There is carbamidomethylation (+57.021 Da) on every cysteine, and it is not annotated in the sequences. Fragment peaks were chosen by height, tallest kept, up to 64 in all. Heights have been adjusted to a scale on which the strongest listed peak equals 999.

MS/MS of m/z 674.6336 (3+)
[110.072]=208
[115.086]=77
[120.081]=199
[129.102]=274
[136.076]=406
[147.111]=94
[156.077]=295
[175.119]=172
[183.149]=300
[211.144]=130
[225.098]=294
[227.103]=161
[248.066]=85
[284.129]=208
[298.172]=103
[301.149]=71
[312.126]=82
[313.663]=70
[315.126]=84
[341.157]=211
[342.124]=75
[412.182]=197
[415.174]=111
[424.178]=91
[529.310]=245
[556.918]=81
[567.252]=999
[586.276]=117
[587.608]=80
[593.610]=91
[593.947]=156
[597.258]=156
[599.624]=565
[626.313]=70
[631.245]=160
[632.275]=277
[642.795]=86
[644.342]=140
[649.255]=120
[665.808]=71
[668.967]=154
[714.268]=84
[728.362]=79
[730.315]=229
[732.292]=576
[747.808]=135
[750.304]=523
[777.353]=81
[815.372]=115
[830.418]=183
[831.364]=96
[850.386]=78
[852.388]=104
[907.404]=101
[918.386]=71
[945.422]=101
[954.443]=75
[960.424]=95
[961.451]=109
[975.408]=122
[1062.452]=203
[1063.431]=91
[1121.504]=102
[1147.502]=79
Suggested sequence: SHSSSYTPLSGSTYPEGQH
Reliability: almost certain
Also possible: none in contention
Theoretical neutral mass: 2020.8763 Da
Matched intensity: 55%
Bond coverage: 13 of 18
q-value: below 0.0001
Precursor neutral mass: 2020.879 Da
Labelled peaks:
156.077	y1 +H
341.157	y3 +GQ
567.252	y5 +PE
284.129	y5++
730.315	y6 +Y
831.364	y7 +T
918.386	y8 +S
975.408	y9 +G
1062.452	y10 +S
225.098	b2 +SH
312.126	b3 +S
649.255	b6 +SSY
750.304	b7 +T
424.178	b8++ +P
960.424	b9 +L
631.245	b6-H2O
732.292	b7-H2O
415.174	b8-H2O++
668.967	prec-NH3+++
183.149	int. PL-CO
211.144	int. PL
227.103	int. PE
412.182	int. PEGQ
110.072	immonium H
136.076	immonium Y

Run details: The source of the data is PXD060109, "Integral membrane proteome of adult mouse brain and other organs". The sample comes from Mus musculus. Experimental condition: genotype: wild type; material: spleen; extract: integral membrane fraction (carbonate-extracted); time: adult. Proteolytic enzyme: trypsin.